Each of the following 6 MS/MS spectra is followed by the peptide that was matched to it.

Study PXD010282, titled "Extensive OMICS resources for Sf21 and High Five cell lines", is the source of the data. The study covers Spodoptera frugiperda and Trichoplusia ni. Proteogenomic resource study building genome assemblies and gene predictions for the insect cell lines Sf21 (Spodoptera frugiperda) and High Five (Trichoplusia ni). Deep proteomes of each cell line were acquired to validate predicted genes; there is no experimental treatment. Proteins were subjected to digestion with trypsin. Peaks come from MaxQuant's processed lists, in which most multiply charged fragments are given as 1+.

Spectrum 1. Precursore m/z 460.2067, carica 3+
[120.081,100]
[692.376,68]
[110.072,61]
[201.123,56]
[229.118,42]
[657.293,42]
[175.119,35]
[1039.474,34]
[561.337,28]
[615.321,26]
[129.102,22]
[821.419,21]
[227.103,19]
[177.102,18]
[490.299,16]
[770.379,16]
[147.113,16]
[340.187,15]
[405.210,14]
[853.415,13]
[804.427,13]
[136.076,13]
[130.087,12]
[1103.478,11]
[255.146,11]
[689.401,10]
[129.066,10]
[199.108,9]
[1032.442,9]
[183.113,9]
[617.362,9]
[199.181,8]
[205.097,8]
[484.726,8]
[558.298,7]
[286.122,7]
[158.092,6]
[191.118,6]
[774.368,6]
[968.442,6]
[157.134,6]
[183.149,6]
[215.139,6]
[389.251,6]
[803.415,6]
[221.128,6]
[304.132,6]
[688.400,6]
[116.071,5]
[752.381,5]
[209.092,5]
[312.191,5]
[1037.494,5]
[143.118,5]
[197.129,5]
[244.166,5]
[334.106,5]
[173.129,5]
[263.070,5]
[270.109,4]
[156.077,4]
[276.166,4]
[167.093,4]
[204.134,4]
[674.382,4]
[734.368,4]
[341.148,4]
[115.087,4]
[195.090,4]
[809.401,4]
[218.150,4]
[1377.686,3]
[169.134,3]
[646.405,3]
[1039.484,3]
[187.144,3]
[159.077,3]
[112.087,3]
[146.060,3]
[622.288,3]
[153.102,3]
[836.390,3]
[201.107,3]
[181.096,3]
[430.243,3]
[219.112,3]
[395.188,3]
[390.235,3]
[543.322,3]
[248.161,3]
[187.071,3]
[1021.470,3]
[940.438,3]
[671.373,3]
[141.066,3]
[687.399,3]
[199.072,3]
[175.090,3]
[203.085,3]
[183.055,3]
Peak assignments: 110.072 = H immonium, 112.087 = R-NH3 immonium, 120.081 = F immonium, 129.066 = b2, 158.092 = y1-NH3, 175.119 = y1, 334.106 = internal ADM(+15.99), 405.210 = y3, 657.293 = y5, 770.379 = y6, 853.415 = y7-CH4SO, 968.442 = y8-CH4SO, 1032.442 = y8, 1039.484 = y9-CH4SO, 1103.478 = y9
Candidate: AGFADM(+15.99)LHDTER 99%

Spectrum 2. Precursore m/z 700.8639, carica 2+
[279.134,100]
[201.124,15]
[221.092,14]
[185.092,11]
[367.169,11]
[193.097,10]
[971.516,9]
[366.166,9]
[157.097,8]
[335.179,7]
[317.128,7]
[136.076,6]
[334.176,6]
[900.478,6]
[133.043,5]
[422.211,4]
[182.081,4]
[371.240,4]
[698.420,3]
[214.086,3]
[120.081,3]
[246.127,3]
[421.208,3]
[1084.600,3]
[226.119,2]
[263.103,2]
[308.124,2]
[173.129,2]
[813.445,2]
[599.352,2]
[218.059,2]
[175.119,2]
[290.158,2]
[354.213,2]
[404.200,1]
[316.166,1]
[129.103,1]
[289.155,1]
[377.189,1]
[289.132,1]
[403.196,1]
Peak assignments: 129.103 = a2, 133.043 = C(cam) immonium, 157.097 = b2, 175.119 = y1, 289.132 = a3, 317.128 = b3, 354.213 = y3-NH3, 371.240 = y3, 599.352 = y5, 698.420 = y6, 813.445 = y7, 900.478 = y8, 971.516 = y9, 1084.600 = y10
Candidate: VGC(+57.02)IASDVVEPVR 99%

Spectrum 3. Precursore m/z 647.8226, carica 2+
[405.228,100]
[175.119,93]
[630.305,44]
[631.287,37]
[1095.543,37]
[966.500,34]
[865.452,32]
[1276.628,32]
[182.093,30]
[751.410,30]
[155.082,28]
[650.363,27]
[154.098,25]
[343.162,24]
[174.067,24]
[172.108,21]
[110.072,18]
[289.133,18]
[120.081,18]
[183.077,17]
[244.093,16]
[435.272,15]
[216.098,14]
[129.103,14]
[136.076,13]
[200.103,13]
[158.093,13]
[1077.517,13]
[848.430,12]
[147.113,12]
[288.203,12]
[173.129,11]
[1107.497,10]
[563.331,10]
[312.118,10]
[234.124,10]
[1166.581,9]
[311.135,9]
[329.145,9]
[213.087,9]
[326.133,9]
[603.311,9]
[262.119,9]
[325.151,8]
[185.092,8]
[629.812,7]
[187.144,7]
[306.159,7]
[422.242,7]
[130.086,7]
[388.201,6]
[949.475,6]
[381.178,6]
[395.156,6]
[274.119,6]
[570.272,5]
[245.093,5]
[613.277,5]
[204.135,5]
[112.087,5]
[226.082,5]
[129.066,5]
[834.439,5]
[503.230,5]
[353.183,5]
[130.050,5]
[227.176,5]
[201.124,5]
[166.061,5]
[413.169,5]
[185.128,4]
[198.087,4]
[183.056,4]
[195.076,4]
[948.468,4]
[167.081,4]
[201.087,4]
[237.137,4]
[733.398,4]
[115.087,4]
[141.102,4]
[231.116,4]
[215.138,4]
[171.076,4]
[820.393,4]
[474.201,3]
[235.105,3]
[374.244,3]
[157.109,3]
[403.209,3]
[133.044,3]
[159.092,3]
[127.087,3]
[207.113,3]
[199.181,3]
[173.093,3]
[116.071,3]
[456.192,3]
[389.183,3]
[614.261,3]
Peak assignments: 112.087 = R-NH3 immonium, 120.081 = F immonium, 157.109 = y1-H2O, 158.093 = y1-NH3, 172.108 = a2, 175.119 = y1, 182.093 = b2-H2O, 183.077 = b2-NH3, 200.103 = b2, 288.203 = y2, 311.135 = b3-H2O, 312.118 = b3-NH3, 329.145 = b3, 413.169 = b4-NH3, 435.272 = y3, 563.331 = y4, 650.363 = y5, 733.398 = y6-H2O, 751.410 = y6, 848.430 = y7-NH3, 865.452 = y7, 949.475 = y8-NH3, 966.500 = y8, 1095.543 = y9, 1166.581 = y10
Candidate: QAETNTSQFLR 99%

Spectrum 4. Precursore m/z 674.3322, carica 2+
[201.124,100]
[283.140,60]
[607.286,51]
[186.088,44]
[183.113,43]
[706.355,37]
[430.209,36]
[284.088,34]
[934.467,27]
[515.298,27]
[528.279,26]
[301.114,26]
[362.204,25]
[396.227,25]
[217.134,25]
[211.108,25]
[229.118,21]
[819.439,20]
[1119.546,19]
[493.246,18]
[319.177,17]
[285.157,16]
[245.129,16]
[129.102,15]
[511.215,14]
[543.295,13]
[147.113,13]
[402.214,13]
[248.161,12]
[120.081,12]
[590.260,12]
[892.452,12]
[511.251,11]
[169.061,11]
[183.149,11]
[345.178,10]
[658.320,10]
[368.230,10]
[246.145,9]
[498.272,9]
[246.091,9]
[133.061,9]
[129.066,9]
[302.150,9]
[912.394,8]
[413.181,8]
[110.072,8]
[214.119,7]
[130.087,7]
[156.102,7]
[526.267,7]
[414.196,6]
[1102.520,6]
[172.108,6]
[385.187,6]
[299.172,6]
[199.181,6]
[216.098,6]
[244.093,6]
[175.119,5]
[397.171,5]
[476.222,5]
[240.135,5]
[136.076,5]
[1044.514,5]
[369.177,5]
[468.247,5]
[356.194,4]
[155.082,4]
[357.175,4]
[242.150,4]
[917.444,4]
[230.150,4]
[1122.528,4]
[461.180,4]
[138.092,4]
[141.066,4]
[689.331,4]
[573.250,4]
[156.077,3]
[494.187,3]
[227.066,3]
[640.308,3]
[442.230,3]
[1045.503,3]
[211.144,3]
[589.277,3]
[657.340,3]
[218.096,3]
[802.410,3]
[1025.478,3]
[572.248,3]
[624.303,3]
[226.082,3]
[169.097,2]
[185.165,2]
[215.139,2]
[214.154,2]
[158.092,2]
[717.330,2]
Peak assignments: 129.102 = y1-H2O, 130.087 = y1-NH3, 147.113 = y1, 201.124 = a2, 211.108 = b2-H2O, 229.118 = b2, 230.150 = y2-H2O, 248.161 = y2, 285.157 = internal VGQ, 301.114 = internal GQD, 345.178 = y3-NH3, 357.175 = internal QDL, 362.204 = y3, 397.171 = b4-NH3, 414.196 = b4, 442.230 = internal DLVN, 461.180 = internal NMNT, 476.222 = y4-NH3, 493.246 = y4, 511.215 = b5-H2O, 589.277 = y5-H2O, 590.260 = y5-NH3, 607.286 = y5, 624.303 = b6-H2O, 689.331 = y6-NH3, 706.355 = y6, 802.410 = y7-NH3, 819.439 = y7, 917.444 = y8-NH3, 934.467 = y8, 1044.514 = y9-H2O, 1045.503 = y9-NH3, 1102.520 = y10-NH3, 1119.546 = y10
Candidate: EVGQDLVNMNTK 99%

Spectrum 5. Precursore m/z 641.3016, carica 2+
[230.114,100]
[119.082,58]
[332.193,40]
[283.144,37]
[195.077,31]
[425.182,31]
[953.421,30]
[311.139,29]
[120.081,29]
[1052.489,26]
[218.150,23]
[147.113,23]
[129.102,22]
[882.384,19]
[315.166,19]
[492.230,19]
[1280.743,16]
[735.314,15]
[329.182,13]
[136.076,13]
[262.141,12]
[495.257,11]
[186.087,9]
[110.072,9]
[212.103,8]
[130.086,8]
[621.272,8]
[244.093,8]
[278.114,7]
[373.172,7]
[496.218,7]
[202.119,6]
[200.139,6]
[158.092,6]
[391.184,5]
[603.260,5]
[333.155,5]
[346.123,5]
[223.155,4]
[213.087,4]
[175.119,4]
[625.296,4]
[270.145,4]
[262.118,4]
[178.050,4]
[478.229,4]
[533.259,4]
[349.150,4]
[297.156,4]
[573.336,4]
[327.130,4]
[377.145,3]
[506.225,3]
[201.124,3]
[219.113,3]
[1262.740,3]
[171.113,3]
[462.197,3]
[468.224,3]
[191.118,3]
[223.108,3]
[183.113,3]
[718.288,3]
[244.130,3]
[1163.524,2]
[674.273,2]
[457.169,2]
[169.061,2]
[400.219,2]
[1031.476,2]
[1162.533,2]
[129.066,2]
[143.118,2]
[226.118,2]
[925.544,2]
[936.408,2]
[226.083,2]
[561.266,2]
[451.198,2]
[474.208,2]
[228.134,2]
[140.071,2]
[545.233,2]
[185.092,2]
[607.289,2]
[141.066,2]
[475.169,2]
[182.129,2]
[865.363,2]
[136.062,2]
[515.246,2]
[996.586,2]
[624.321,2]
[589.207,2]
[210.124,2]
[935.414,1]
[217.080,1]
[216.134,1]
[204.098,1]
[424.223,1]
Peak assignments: 120.081 = F immonium, 129.102 = y1-H2O, 130.086 = y1-NH3, 143.118 = internal VA-CO, 147.113 = y1, 171.113 = internal VA, 191.118 = internal AF-CO, 200.139 = internal QV-CO, 202.119 = a2, 212.103 = b2-H2O, 213.087 = b2-NH3, 219.113 = internal AF, 226.083 = internal NE-H2O, 228.134 = internal QV, 230.114 = b2, 244.093 = internal NE, 244.130 = y2-H2O, 262.118 = internal FN, 262.141 = y2, 311.139 = y5²⁺, 329.182 = b3, 333.155 = internal AFN, 346.123 = internal TED, 373.172 = y3-H2O, 391.184 = y3, 400.219 = b4, 462.197 = internal AFNE, 475.169 = internal ETED, 492.230 = y4, 603.260 = y5-H2O, 621.272 = y5, 718.288 = y6-NH3, 735.314 = y6, 865.363 = y7-NH3, 882.384 = y7, 935.414 = y8-H2O, 953.421 = y8, 1052.489 = y9, 1162.533 = y10-H2O, 1163.524 = y10-NH3
Candidate: TQVAFNETEDK 99%

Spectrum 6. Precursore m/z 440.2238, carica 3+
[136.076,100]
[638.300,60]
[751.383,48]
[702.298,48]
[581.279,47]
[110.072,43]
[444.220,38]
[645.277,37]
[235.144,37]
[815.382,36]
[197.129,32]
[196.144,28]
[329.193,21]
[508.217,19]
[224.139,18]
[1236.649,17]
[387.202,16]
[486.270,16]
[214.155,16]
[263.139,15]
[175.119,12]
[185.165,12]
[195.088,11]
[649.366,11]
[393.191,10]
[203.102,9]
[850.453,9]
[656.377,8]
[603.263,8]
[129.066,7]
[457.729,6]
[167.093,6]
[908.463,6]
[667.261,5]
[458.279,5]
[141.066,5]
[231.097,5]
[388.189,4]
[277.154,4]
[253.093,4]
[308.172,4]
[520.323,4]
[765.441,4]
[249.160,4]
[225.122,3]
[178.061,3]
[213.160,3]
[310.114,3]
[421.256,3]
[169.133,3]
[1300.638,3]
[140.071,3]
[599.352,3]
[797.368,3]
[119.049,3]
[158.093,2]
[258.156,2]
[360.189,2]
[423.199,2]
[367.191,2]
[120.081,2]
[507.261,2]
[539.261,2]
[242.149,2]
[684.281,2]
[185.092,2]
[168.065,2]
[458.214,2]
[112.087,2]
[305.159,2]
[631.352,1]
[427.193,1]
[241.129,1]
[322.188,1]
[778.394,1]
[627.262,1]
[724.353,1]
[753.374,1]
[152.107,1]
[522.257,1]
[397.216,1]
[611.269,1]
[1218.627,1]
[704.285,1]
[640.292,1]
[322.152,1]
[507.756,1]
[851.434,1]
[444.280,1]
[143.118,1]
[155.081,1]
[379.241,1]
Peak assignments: 110.072 = H immonium, 112.087 = R-NH3 immonium, 136.076 = Y immonium, 158.093 = y1-NH3, 167.093 = internal GH-CO, 175.119 = y1, 185.165 = internal VL-CO, 195.088 = internal GH, 213.160 = internal VL, 214.155 = a2, 224.139 = b2-H2O, 225.122 = b2-NH3, 235.144 = internal YV-CO, 242.149 = b2, 249.160 = internal LY-CO, 253.093 = internal HD, 258.156 = y2-CH4SO, 263.139 = internal YV, 277.154 = internal LY, 308.172 = internal LGH, 310.114 = internal GHD, 322.152 = y2, 329.193 = y3-CH4SO, 387.202 = b3-H2O, 388.189 = b3-NH3, 393.191 = y3, 423.199 = internal LGHD, 444.220 = y4-CH4SO, 457.729 = y8²⁺, 486.270 = b4-H2O, 507.261 = y9-CH4SO²⁺, 508.217 = y4, 539.261 = y9²⁺, 581.279 = y5-CH4SO, 599.352 = b5-H2O, 627.262 = y5-H2O, 638.300 = y6-CH4SO, 645.277 = y5, 656.377 = b6-H2O, 684.281 = y6-H2O, 702.298 = y6, 751.383 = y7-CH4SO, 797.368 = y7-H2O, 815.382 = y7, 850.453 = y8-CH4SO, 908.463 = b8-H2O
Candidate: QLYVLGHDAM(+15.99)R 99%